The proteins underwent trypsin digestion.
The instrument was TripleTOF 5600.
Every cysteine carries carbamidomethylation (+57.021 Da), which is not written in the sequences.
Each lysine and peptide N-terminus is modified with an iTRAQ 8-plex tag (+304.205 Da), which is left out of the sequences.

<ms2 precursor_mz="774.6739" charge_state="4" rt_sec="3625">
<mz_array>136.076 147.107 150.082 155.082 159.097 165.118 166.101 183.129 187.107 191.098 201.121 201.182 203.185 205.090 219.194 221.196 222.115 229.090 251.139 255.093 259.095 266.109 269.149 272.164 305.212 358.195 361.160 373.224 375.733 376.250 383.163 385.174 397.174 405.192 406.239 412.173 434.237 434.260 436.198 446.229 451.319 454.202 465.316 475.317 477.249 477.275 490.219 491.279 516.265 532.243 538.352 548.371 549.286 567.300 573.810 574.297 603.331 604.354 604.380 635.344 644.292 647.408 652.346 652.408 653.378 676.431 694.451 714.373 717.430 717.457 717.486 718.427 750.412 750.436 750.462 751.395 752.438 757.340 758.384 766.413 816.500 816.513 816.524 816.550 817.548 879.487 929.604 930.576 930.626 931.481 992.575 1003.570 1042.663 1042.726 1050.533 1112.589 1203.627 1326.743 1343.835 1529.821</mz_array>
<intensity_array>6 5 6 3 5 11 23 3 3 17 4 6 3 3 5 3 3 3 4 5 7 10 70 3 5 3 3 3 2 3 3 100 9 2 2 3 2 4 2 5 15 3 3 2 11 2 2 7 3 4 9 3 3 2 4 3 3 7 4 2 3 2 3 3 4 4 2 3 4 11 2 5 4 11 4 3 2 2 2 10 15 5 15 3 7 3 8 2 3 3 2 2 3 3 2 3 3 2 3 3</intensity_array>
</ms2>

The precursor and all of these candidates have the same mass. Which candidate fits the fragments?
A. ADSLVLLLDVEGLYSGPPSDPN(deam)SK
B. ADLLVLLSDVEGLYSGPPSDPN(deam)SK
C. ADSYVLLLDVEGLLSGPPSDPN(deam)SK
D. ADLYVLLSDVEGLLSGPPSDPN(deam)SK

ADLLVLLSDVEGLYSGPPSDPN(deam)SK, candidate B. Per candidate, the matched b and y ions number 9 for A, 14 for B, 8 for C and 9 for D.

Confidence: 98%
Ion assignments: Imm-Y at 136.076, whole tag at 305.212, b1+ at 376.250, y1+ at 451.319, b2+ at 491.279, y7-H2O++ at 516.265, y2+ at 538.352, y8++ at 573.810, b3+ at 604.354, y3+ at 653.378, b4+ at 717.457, y4+ at 750.436, b5+ at 816.513, b6+ at 929.604, b7+ at 1042.663, y9+ at 1203.627, b10+ at 1343.835